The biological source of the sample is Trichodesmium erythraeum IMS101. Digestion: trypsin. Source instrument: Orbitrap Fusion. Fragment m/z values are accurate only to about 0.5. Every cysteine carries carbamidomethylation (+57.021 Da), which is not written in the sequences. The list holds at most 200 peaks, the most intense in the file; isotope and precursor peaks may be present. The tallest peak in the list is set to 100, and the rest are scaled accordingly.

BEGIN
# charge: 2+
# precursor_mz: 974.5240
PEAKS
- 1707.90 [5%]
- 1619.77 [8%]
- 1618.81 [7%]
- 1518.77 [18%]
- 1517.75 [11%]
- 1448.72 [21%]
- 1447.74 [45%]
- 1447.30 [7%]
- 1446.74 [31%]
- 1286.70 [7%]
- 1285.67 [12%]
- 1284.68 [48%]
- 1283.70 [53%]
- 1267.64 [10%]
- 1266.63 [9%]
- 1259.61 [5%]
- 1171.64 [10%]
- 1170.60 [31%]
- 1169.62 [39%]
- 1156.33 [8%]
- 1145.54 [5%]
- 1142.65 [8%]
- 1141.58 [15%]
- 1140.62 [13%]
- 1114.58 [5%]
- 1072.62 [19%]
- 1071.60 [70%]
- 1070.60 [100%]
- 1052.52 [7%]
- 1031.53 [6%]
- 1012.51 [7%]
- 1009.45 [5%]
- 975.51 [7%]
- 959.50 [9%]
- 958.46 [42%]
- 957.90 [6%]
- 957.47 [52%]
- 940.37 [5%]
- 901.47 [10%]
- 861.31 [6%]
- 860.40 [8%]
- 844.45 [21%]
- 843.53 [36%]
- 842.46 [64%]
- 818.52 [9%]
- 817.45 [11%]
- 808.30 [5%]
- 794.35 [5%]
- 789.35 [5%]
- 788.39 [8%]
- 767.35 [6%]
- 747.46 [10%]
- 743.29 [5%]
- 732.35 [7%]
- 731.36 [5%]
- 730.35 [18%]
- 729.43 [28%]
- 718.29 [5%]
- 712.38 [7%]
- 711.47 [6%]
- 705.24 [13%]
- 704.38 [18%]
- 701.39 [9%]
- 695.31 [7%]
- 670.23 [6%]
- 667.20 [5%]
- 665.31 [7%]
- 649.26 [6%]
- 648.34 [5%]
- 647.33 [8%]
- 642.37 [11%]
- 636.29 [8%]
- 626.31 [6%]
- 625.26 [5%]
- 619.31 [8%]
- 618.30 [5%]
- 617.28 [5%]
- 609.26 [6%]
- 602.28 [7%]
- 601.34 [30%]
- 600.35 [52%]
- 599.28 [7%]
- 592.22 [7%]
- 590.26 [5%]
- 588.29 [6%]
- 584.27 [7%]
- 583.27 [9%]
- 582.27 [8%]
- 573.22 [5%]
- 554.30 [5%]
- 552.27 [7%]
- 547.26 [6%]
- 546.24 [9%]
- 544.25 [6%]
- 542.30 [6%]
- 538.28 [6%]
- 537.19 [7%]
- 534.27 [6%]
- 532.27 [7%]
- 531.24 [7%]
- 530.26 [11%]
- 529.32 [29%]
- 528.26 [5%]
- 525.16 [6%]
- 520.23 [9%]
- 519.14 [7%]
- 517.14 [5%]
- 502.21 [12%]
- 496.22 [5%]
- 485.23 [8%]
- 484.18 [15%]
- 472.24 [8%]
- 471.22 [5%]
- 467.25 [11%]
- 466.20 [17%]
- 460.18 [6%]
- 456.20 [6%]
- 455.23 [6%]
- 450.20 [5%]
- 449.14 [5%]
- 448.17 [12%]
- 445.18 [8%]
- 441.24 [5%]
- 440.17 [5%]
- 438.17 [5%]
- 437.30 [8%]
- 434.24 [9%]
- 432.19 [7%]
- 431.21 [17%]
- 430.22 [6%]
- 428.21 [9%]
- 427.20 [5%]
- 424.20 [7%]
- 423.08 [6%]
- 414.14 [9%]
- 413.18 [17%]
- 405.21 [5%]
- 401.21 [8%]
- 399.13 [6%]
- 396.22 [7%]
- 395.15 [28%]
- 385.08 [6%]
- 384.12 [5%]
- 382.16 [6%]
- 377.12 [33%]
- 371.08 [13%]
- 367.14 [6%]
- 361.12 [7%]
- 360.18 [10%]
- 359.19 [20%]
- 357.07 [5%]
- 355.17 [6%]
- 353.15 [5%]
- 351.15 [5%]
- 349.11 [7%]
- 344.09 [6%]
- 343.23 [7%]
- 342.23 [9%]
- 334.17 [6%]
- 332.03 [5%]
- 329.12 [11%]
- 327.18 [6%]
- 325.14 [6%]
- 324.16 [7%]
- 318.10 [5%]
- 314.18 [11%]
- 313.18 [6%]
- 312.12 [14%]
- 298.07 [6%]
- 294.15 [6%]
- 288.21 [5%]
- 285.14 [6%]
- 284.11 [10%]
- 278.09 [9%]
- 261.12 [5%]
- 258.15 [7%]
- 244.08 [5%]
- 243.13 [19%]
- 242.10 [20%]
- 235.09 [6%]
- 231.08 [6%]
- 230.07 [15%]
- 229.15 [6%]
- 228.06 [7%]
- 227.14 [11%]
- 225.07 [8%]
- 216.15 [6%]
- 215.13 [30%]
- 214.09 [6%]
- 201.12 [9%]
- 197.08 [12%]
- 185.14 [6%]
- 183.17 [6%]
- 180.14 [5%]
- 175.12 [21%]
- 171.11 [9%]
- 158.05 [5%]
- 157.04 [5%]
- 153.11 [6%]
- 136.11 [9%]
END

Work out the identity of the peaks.
y1 +R: 175.12
y2 +L: 288.21
y3 +A: 359.19
y4 +I: 472.24
y5 +G: 529.32
y6 +A: 600.35
y7 +E: 729.43
y8 +L: 842.46
y9 +D: 957.47
y10 +L: 1070.60
y11 +V: 1169.62
y12 +N: 1283.70
y12 2+: 642.37
y13 +Y: 1446.74
y14 +A: 1517.75
y15 +T: 1618.81
b2 +EI: 243.13
b4 +ST: 431.21
b5 +A: 502.21
b6 +Y: 665.31
y1-H2O: 157.04
y3-NH3: 342.23
y4-NH3: 455.23
y6-H2O: 582.27
y6-NH3: 583.27
y7-NH3: 712.38
y12-NH3: 1266.63
b2-H2O: 225.07
b3-H2O: 312.12
b4-H2O: 413.18
b5-H2O: 484.18
b6-H2O: 647.33
b8-H2O: 860.40
a2: 215.13
Imm-Y: 136.11
b4 isotope: 432.19
y5 isotope: 530.26
y8 isotope: 843.53
y10 isotope: 1071.60
y11 isotope: 1170.60
y12 isotope: 1284.68

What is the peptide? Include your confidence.
EISTAYNVLDLEAGIALR (confident)

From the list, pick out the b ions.
b2, b4, b5 and b6.

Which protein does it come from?
thioredoxin-dependent peroxiredoxin (Tery_0235, Q119V1), residues 110 to 127.